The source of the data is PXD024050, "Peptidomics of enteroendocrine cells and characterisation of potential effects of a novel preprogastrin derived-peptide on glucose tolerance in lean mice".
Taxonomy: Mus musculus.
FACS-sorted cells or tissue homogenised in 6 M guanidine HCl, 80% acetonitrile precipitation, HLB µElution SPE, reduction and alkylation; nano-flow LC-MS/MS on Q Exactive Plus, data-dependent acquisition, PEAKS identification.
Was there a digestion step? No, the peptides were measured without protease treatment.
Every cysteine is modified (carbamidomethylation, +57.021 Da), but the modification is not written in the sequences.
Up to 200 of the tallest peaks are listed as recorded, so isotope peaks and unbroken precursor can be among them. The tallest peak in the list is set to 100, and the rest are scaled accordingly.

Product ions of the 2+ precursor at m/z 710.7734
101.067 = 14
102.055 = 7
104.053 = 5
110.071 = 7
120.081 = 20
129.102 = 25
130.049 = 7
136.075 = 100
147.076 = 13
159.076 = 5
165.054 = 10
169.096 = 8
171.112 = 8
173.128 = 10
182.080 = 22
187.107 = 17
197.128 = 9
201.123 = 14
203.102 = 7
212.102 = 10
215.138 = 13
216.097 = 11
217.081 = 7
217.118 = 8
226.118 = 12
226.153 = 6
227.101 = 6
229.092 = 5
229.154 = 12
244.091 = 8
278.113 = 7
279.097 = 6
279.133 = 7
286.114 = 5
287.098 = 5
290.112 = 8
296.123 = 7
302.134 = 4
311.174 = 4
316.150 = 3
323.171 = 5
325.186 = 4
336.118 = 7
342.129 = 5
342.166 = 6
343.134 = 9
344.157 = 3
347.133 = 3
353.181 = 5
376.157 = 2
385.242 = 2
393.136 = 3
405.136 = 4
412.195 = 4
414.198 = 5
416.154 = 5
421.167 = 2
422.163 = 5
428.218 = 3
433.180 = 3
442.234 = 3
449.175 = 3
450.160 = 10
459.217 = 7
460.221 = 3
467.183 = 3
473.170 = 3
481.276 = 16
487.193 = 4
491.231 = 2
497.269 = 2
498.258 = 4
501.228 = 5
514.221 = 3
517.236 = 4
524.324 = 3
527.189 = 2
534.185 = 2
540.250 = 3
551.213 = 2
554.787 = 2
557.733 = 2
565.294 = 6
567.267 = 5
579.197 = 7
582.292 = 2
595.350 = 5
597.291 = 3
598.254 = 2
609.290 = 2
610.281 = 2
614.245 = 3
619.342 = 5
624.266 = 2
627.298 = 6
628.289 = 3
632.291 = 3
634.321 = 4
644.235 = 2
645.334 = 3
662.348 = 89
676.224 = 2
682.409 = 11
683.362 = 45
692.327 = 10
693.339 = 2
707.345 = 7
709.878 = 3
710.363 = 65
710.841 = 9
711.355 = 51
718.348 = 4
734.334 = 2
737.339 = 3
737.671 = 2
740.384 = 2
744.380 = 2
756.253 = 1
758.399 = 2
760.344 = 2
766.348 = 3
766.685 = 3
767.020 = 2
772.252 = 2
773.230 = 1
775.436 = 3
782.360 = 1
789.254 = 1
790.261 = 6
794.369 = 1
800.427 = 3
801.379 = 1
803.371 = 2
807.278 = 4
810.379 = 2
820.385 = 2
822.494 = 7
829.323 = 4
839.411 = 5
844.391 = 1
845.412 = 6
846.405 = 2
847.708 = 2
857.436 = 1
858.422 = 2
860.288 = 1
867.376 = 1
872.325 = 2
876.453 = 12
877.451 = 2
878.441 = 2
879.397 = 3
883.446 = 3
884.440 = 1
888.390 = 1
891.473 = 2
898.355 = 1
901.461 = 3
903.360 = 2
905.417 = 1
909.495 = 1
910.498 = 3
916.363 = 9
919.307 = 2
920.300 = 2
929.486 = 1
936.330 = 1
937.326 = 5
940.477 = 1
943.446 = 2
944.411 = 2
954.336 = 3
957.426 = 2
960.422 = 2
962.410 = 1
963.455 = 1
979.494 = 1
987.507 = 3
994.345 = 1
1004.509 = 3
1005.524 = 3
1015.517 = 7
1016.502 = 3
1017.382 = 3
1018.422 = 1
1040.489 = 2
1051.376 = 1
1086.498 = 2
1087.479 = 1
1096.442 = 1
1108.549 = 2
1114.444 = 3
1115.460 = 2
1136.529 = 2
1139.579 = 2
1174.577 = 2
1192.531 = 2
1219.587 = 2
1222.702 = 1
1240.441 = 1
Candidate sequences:
  DGYNEGGNFGGGNY: very likely
Elemental formula: C60H77N17O24
Precursor mass error: -0.3 ppm
Backbone bonds with an ion: 7 of 13
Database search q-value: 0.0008
Residues the ladder does not order: D1-Y3, G6-N8
Labelled peaks: 136.075 is immonium Y, 182.080 is y1, 120.081 is immonium F, 450.160 is b4, 244.091 is internal EGG, 579.197 is b5, 296.123 is y2, 102.055 is immonium E, 336.118 is b3, 278.113 is y2-H2O, 279.097 is y2-NH3, 790.261 is b8-NH3, 229.092 is internal GGN, 937.326 is b9-NH3, 422.163 is a4, 286.114 is internal GGGN, 807.278 is b8, 393.136 is y4-NH3, 467.183 is y5, 376.157 is internal GGNF, 676.224 is b7-NH3, 1051.376 is b11-NH3, 994.345 is b10-NH3